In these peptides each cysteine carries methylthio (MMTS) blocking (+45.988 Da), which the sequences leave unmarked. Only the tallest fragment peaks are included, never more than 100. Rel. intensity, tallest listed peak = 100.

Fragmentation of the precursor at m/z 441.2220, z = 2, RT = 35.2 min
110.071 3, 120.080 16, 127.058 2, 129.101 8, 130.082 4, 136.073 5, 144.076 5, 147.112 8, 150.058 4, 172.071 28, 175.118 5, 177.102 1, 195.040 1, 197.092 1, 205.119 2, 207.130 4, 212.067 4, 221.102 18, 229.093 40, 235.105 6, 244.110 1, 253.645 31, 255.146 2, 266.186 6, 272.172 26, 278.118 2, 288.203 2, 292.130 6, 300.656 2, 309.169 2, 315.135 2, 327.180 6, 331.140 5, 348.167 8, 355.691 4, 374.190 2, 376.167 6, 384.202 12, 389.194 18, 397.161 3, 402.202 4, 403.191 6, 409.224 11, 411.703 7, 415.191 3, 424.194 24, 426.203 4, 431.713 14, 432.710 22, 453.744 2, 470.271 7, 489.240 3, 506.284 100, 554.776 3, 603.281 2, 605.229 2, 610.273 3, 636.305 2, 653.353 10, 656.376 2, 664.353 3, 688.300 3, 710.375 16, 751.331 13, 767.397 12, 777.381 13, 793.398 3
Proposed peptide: NGGFPHPR (99%)
Chemical formula: C39H56N14O10
Calculated mass: 880.4304 Da
Precursor mass error: -1.1 ppm
Intensity explained: 57%
Backbone bonds with an ion: 6 of 7
Neutral mass: 880.429 Da
Fragment annotation: 110.07 = immonium H; 120.08 = immonium F; 144.08 = a2; 172.07 = b2; 175.12 = y1; 212.07 = b3-NH3; 229.09 = b3; 253.65 = y4^2+; 255.15 = y2-NH3; 272.17 = y2; 327.18 = y5^2+; 355.69 = y6^2+; 384.20 = y7^2+; 432.71 = parent-NH3^2+; 506.28 = y4; 610.27 = b6; 653.35 = y5; 710.38 = y6; 767.40 = y7

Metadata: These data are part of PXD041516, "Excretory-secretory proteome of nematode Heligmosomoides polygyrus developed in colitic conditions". Source organism: Heligmosomoides polygyrus bakeri. Sample details: material: excretory-secretory products; time: L4 stage (6 days post infection). The digest was prepared with trypsin. Run on LTQ Orbitrap Elite.